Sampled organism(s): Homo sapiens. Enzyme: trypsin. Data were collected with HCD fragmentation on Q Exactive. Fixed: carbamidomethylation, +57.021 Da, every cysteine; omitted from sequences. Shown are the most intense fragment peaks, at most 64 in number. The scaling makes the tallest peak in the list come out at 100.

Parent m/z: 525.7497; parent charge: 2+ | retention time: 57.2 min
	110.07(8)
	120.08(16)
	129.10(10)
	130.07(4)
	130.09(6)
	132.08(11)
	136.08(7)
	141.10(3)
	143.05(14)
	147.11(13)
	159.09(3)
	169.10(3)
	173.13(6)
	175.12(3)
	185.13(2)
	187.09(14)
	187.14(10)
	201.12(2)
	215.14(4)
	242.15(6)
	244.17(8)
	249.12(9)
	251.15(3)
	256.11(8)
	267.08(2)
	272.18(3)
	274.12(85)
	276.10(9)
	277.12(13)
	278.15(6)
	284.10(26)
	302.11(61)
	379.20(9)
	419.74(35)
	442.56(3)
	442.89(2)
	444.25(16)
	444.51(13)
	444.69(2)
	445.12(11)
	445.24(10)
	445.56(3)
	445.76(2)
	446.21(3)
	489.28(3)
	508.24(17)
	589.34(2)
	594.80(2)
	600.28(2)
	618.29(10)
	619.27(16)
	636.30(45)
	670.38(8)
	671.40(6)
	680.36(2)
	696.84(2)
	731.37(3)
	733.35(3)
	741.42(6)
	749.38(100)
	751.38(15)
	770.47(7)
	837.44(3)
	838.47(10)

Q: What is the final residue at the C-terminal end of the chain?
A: Residue: lysine (K).

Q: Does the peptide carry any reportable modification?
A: No, none to report.

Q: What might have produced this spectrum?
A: DWIQETMK (0.99)

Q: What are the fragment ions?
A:
| m/z | ion |
|---|---|
| 129.10 | y1-18 |
| 130.09 | y1-17 |
| 147.11 | y1 |
| 159.09 | imm W |
| 242.15 | internal IQ |
| 274.12 | a2 |
| 278.15 | y2 |
| 284.10 | b2-18 |
| 302.11 | b2 |
| 379.20 | y3 |
| 508.24 | y4 |
| 618.29 | y5-18 |
| 619.27 | y5-17 |
| 636.30 | y5 |
| 731.37 | y6-18 |
| 749.38 | y6 |